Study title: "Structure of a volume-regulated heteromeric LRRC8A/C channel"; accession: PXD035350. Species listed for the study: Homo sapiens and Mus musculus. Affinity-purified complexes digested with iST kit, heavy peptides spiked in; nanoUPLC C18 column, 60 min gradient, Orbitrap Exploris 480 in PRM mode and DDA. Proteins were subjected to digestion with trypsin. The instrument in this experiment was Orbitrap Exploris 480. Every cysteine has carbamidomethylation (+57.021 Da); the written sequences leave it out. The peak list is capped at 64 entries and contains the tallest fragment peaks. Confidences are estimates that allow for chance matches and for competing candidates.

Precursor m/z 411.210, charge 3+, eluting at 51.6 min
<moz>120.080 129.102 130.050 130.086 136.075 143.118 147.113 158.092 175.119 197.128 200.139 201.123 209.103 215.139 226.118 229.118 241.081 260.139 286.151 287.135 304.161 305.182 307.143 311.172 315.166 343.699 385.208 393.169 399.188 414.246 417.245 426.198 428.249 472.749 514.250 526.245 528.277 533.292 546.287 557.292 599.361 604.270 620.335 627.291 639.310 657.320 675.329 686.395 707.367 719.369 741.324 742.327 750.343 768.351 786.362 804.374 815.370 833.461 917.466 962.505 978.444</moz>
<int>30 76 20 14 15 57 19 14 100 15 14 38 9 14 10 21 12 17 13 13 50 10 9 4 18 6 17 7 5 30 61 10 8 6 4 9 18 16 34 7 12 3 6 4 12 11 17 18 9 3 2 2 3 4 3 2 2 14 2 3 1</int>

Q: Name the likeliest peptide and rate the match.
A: AKDLEEELER
Reliability: near certain, 99%

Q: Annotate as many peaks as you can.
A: 158.092 -> y1-NH3 | 175.119 -> y1 | 200.139 -> b2 | 286.151 -> y2-H2O | 287.135 -> y2-NH3 | 304.161 -> y2 | 315.166 -> b3 | 399.188 -> b7-H2O²⁺ | 417.245 -> y3 | 428.249 -> b4 | 528.277 -> y4-H2O | 546.287 -> y4 | 557.292 -> b5 | 657.320 -> y5-H2O | 675.329 -> y5 | 786.362 -> y6-H2O | 804.374 -> y6 | 815.370 -> b7
Likely co-fragmented peptide: GIVEFSGKPAAR, 3+, precursor 411.23. Ions: 414.246 -> y4 | 599.361 -> y6 | 686.395 -> y7 | 833.461 -> y8 | 962.505 -> y9